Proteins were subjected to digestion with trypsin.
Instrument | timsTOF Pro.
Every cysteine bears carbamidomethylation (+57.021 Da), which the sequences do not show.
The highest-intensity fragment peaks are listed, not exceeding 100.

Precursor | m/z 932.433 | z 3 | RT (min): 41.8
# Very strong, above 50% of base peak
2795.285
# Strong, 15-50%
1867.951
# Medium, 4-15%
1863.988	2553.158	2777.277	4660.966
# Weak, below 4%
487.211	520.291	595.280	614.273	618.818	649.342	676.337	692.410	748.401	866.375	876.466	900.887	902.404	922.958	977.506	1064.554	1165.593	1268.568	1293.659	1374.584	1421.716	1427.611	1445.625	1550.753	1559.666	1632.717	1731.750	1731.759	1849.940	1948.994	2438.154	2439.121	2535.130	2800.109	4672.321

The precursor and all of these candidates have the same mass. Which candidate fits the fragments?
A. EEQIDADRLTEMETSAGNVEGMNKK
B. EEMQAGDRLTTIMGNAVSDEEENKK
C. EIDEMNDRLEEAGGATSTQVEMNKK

It is C, EIDEMNDRLEEAGGATSTQVEMNKK.

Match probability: 99%
Peak identities:
- y4, 520.29
- y5 +E, 649.34
- y6 +V, 748.40
- y7 +Q, 876.47
- y8 +T, 977.51
- y9 +S, 1064.55
- y10 +T, 1165.59
- y11 2+ +A, 618.82
- y12 +G, 1293.66
- y14 +AG, 1421.72
- y15 +E, 1550.75
- y18 +RLE, 1948.99
- y22, 2438.15
- y23 +D, 2553.16
- b4, 487.21
- b11, 1374.58
- b12 +A, 1445.63
- b14 +GG, 1559.67
- b16 +AT, 1731.75
- b16 2+, 866.38
- y23-H2O, 2535.13
- y23-NH3 2+, 1268.57
- b10-H2O 2+, 614.27
- b12-H2O, 1427.61
- b17-H2O 2+, 900.89
- prec, 2795.29